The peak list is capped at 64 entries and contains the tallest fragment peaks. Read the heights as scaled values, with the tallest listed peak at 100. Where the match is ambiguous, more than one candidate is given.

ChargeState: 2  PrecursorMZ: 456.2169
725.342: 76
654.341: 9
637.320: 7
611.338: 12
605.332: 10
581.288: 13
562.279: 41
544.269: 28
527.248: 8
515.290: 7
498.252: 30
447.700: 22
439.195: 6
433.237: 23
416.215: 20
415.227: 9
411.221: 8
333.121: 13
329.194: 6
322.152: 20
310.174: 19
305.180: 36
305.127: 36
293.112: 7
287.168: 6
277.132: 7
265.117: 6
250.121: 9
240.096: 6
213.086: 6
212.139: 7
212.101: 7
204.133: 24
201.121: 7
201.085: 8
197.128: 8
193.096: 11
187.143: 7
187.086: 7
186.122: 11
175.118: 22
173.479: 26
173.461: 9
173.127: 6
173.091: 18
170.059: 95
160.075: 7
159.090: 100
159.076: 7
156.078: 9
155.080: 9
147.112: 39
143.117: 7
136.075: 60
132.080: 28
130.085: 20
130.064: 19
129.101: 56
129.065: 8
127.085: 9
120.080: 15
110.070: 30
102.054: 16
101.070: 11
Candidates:
  WYEQTGK (99%)
PTMs: none; Molecular formula: C42H58N10O13; Monoisotopic mass: 910.4185 Da; Error: +0.8 ppm; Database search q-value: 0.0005; Neutral mass: 910.419 Da; Residues the ladder does not order: none
Annotation:
725.342: 76 (y(6))
654.341: 9 (none)
637.320: 7 (none)
611.338: 12 (none)
605.332: 10 (none)
581.288: 13 (none)
562.279: 41 (y(5))
544.269: 28 (y(5)-H2O)
527.248: 8 (none)
515.290: 7 (none)
498.252: 30 (none)
447.700: 22 (precursor-NH3²⁺)
439.195: 6 (none)
433.237: 23 (y(4))
416.215: 20 (y(4)-NH3)
415.227: 9 (y(4)-H2O)
411.221: 8 (none)
333.121: 13 (none)
329.194: 6 (none)
322.152: 20 (a(2))
310.174: 19 (none)
305.180: 36 (y(3))
305.127: 36 (none)
293.112: 7 (internal-YE)
287.168: 6 (y(3)-H2O)
277.132: 7 (none)
265.117: 6 (internal-YE-CO)
250.121: 9 (none)
240.096: 6 (none)
213.086: 6 (none)
212.139: 7 (none)
212.101: 7 (none)
204.133: 24 (y(2))
201.121: 7 (none)
201.085: 8 (none)
197.128: 8 (none)
193.096: 11 (none)
187.143: 7 (none)
187.086: 7 (none)
186.122: 11 (y(2)-H2O)
175.118: 22 (none)
173.479: 26 (none)
173.461: 9 (none)
173.127: 6 (none)
173.091: 18 (none)
170.059: 95 (none)
160.075: 7 (none)
159.090: 100 (imm(W))
159.076: 7 (internal-TG)
156.078: 9 (none)
155.080: 9 (none)
147.112: 39 (y(1))
143.117: 7 (none)
136.075: 60 (imm(Y))
132.080: 28 (none)
130.085: 20 (y(1)-NH3)
130.064: 19 (none)
129.101: 56 (y(1)-H2O)
129.065: 8 (none)
127.085: 9 (none)
120.080: 15 (none)
110.070: 30 (none)
102.054: 16 (imm(E))
101.070: 11 (imm(Q))

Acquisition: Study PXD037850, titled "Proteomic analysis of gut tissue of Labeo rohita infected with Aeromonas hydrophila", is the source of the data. Origin (species): Labeo rohita. Conditions of this sample: material: intestine tissue; treatment: vehicle (PBS injection); time: 48 hours post infection. The protease used was trypsin. The fragmentation method was HCD, and the measurements were made on Orbitrap Fusion.